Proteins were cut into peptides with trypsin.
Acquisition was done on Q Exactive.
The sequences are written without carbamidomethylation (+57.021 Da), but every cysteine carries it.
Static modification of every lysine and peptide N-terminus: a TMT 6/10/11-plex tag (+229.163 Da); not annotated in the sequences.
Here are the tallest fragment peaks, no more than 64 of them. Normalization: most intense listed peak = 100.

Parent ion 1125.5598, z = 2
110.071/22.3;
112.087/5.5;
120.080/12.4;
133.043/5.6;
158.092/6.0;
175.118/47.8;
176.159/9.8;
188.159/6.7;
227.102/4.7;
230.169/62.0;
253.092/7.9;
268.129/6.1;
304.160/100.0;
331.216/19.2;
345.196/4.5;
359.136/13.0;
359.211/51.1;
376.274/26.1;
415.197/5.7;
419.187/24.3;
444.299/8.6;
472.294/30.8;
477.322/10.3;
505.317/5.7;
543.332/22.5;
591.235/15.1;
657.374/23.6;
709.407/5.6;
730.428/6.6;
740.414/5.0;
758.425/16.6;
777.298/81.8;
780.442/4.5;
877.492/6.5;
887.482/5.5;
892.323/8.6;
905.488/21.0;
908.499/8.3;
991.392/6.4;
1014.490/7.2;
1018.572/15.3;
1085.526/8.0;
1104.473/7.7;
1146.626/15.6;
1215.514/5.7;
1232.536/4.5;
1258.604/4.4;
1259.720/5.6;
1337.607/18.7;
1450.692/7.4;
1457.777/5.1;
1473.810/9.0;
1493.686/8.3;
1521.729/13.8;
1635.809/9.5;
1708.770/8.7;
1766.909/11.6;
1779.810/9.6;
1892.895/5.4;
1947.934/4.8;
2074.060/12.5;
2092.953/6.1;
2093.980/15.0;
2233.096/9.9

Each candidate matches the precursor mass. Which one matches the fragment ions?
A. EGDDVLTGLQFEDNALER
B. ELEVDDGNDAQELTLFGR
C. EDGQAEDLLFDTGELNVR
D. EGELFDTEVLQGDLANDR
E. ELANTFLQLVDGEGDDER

E. Count the b and y ions that match: 3 for A, 3 for B, 2 for C, 2 for D and 19 for E.

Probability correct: 0.99
Annotation: R-NH3 immonium = 112.087; F immonium = 120.080; y1-NH3 = 158.092; y1 = 175.118; tag ion = 230.169; y2 = 304.160; a1 = 331.216; b1 = 359.211; y3 = 419.187; a2 = 444.299; b2 = 472.294; b3 = 543.332; y5 = 591.235; b4 = 657.374; a5 = 730.428; b5-H2O = 740.414; b5 = 758.425; y7 = 777.298; a6 = 877.492; b6-H2O = 887.482; y8 = 892.323; b6 = 905.488; y9 = 991.392; b7 = 1018.572; y10 = 1104.473; b8 = 1146.626; y11-NH3 = 1215.514; y11 = 1232.536; b9 = 1259.720; b11 = 1473.810